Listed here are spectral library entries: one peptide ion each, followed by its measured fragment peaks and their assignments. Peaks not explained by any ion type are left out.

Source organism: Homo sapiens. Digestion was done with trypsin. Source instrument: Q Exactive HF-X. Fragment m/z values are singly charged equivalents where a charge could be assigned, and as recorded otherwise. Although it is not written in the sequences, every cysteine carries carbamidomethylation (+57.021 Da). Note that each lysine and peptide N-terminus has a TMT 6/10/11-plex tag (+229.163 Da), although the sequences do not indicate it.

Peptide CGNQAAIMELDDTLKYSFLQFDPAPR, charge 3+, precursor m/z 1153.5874
* 3458.749, 23 "parent"
* 3019.497, 14 "b22"
* 3002.462, 3 "b22-17"
* 2757.399, 2 "b20"
* 2629.351, 3 "b19"
* 2499.250, 1 "b18-17"
* 2369.192, 3 "b17"
* 2282.162, 3 "b16"
* 2255.184, 1 "y17"
* 2119.093, 6 "b15"
* 2091.109, 1 "a15"
* 2027.082, 4 "y15"
* 1912.055, 6 "y14"
* 1811.010, 1 "y13"
* 1697.919, 3 "y12"
* 1547.705, 4 "b12"
* 1432.677, 4 "b11"
* 1340.663, 4 "y11"
* 1317.654, 1 "b10"
* 1204.564, 3 "b9"
* 1177.599, 3 "y10"
* 1075.524, 3 "b8"
* 944.483, 9 "b7"
* 831.399, 12 "b6"
* 760.362, 8 "b5"
* 732.367, 2 "a5"
* 689.325, 7 "b4"
* 661.330, 2 "a4"
* 561.266, 4 "b3"
* 447.223, 1 "b2"
* 440.262, 100 "y4"
* 423.235, 3 "y4-17"
* 390.201, 4 "b1"
* 362.206, 2 "a1"
* 272.172, 5 "y2"
* 255.145, 13 "y2-17"
* 230.170, 12 "tag ion"
* 175.119, 3 "y1"
Certainty: 0.99